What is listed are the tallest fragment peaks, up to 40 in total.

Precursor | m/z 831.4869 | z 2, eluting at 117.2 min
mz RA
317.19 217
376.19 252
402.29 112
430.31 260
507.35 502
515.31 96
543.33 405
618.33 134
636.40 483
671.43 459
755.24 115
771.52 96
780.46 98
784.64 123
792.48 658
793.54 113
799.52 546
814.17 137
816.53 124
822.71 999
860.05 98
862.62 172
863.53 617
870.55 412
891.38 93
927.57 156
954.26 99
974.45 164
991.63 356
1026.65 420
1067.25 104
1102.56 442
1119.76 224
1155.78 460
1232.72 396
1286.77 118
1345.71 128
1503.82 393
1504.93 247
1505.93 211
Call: [+229.1629]-SILQQAGVEMK[+229.1629]
Probability: 0.99
Also possible: none in contention
Mods: a TMT 6/10/11-plex tag on the N-terminus and a TMT 6/10/11-plex tag on K11; Mass error: +0.3 ppm; Explained intensity: 82%; Backbone bonds with an ion: 10 of 10; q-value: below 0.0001; From protein: Protein mono-ADP-ribosyltransferase PARP9 (PARP9, Q8IXQ6); Position in protein: 351-361; Observed mass: 1660.959 Da; Residues the ladder does not order: none
Fragment matches: b1 = 317.19, y1 = 376.19, a2 = 402.29, b2 = 430.31, y2 = 507.35, a3 = 515.31, b3 = 543.33, y3-H2O = 618.33, y3 = 636.40, b4 = 671.43, a5 = 771.52, y5 = 792.48, y5 M+1 = 793.54, b5 = 799.52, precursor-H2O 2+ = 822.71, y6 = 863.53, b6 = 870.55, b7 = 927.57, y7-NH3 = 974.45, y7 = 991.63, b8 = 1026.65, y8-NH3 = 1102.56, y8 = 1119.76, b9 = 1155.78, y9 = 1232.72, b10 = 1286.77, y10 = 1345.71

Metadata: The sample comes from Homo sapiens. Digestion of the proteins employed trypsin. The spectra come from Orbitrap Fusion, and fragmentation was by CID. Fragments were measured at unit resolution, so match them within 0.5 m/z.